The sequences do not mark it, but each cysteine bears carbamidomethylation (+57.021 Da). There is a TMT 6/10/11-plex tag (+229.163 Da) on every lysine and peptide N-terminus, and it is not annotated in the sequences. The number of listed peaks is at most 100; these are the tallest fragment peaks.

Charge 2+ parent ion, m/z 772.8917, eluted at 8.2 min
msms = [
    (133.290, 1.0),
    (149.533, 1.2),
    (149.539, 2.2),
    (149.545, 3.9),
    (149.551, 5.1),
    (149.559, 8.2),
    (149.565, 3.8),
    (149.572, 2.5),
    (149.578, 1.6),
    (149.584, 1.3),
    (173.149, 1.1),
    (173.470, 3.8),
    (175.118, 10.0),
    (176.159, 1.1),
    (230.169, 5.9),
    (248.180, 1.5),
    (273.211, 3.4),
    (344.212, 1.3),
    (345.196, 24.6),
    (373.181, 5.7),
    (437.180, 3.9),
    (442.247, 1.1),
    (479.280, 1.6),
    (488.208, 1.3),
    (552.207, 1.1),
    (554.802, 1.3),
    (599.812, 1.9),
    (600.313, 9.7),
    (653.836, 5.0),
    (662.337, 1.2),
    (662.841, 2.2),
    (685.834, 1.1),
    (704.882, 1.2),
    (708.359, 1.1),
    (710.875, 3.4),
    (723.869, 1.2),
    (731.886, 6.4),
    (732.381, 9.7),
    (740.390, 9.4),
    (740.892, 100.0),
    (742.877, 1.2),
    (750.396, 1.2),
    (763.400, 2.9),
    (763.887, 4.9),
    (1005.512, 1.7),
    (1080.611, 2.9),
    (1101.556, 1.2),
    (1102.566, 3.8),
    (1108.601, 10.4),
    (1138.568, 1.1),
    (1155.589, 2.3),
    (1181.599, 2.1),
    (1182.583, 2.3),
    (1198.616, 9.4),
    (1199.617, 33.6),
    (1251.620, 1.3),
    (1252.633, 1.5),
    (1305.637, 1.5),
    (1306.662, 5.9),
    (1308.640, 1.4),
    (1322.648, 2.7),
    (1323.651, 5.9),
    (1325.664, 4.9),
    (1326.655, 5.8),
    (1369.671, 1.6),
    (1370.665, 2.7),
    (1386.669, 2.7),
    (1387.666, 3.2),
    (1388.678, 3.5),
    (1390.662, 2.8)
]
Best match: NYKEDM(ox)DR (90%)
Modifications: oxidation on M6
Chemical formula: C59[13C]8H107N15[15N]2O22S
Calculated mass: 1543.7706 Da
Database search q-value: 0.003
Precursor neutral mass: 1543.769 Da
Order not shown by the fragments: Y2-E4, M6-D7
Fragment matches: 740.892 (precursor-64(2+)); 1108.601 (b5); 175.118 (y1); 230.169 (cleaved tag); 1306.662 (b7-64); 373.181 (y3-64); 763.887 (precursor-18(2+)); 437.180 (y3); 1080.611 (a5); 1370.665 (b7); 479.280 (a2); 344.212 (b1); 488.208 (y4-64); 554.802 (b5(2+)); 685.834 (b7(2+)); 552.207 (y4)

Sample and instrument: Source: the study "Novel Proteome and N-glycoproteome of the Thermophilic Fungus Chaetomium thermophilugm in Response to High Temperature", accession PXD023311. The sample was taken from Thermochaetoides thermophila. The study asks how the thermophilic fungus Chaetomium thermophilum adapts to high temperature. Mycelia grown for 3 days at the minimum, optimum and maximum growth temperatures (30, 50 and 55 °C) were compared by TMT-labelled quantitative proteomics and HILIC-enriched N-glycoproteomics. Experimental condition: strain: CGMCC 3.17990; material: mycelium; medium: CCM medium; time: 3 days growth; temperature: 30, 50 and 55 °C mixed in one TMT set; fraction: 9. Proteolysis: trypsin. Run on Q Exactive Plus, fragmented with HCD.